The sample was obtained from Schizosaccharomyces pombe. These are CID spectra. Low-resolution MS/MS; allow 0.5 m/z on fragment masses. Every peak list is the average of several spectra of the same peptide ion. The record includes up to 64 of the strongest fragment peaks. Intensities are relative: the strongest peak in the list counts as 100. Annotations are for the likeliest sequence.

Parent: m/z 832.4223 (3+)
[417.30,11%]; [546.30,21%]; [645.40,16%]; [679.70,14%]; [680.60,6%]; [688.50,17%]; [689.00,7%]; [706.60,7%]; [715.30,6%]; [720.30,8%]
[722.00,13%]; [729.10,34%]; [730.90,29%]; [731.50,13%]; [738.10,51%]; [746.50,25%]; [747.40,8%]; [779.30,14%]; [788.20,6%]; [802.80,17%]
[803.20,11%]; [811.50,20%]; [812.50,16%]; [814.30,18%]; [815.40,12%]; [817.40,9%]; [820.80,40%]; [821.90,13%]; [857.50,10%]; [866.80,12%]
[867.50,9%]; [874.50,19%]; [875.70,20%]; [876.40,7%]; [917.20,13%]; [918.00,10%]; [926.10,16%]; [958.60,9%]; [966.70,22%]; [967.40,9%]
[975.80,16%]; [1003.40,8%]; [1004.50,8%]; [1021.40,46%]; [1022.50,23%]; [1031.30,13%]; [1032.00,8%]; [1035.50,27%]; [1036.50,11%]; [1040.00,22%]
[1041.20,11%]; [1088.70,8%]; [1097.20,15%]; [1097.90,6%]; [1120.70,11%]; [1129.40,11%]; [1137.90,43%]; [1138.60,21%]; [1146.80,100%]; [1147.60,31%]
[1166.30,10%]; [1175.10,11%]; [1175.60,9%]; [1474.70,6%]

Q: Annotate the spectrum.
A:
- 417.30: y4
- 546.30: y5 +E
- 645.40: y6 +V
- 746.50: y7 +T
- 874.50: y8 +Q
- 1021.40: y9 +F
- 1120.70: y10 +V
- 730.90: y13^2 +PDQ
- 788.20: y14^2 +N
- 706.60: b7
- 1035.50: b10 +NTN
- 1474.70: b14
- 738.10: b14^2
- 811.50: b15^2 +F
- 875.70: b16^2 +Q
- 926.10: b17^2 +T
- 975.80: b18^2 +V
- 1097.20: b20^2 +EN
- 1146.80: b21^2 +V
- 1175.10: b22^2 +G
- 857.50: y8-17
- 1003.40: y9-18
- 722.00: y13-18^2
- 729.10: b14-18^2
- 917.20: b17-18^2
- 966.70: b18-18^2
- 1137.90: b21-18^2
- 1166.30: b22-18^2
- 688.50: b13^2 or b7-18
- 1040.00: b19^2 or y19-18^2
- 747.40: y7+i
- 1022.50: y9+i
- 1036.50: b10+i

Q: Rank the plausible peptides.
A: LAVDHGLNTNPDQVFQTVENVGK
Confidence in the match: 99%

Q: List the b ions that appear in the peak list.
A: b7, b10, b14, b15, b16, b17, b18, b20, b21 and b22.

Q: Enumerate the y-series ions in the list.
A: y4, y5, y6, y7, y8, y9, y10, y13 and y14.